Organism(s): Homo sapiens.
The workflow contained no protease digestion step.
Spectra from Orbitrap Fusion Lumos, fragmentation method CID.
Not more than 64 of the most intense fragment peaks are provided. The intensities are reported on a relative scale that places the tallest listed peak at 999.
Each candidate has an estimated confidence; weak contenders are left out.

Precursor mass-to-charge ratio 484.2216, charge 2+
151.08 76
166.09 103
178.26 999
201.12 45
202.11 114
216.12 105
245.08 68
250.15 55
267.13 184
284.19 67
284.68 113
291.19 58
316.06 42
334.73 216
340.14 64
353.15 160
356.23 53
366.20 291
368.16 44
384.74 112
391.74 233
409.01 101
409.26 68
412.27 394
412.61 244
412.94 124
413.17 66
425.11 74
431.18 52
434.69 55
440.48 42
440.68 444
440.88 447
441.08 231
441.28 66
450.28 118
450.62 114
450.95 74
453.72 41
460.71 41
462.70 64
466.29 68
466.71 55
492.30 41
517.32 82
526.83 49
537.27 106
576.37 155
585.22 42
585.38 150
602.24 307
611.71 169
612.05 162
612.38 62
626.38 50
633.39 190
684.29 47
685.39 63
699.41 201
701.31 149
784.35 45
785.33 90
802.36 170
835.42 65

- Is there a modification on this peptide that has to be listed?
  No.

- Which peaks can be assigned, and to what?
  166.09 y1 +F | 267.13 y2 +T | 366.20 y3 +V | 537.27 y5 +GN | 245.08 b2 +DE | 431.18 b4 +SV | 602.24 b6 +GN | 701.31 b7 +V | 802.36 b8 +T | 413.17 b4-H2O | 585.22 b6-NH3 | 684.29 b7-NH3 | 784.35 b8-H2O | 785.33 b8-NH3

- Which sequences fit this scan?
  DESVGNVTF
Confidence in the match: 99%